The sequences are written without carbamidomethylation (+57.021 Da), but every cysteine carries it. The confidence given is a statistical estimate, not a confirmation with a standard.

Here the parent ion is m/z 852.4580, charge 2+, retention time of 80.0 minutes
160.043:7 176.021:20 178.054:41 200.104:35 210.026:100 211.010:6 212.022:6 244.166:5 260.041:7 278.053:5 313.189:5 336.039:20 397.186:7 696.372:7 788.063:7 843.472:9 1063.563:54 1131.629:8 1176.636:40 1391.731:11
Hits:
* GAALSQIGYDNLTRPK 0.90
Modified residues: none
Precursor error: +0.7 ppm
Explained intensity: 42%
Cleavages seen: 6 of 15
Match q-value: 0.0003
Observed mass: 1702.901 Da
Residues the ladder does not order: G1-A3, S5-Q6, G8-Y9, D10-R14, P15-K16
Interpreted peaks: [(244.166, "y2"), (843.472, "y7"), (1063.563, "y9"), (1176.636, "y10"), (1391.731, "y12"), (696.372, "y12^2"), (200.104, "b3"), (313.189, "b4")]

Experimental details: Proteins were proteolysed with trypsin. Analysis was carried out on Q Exactive.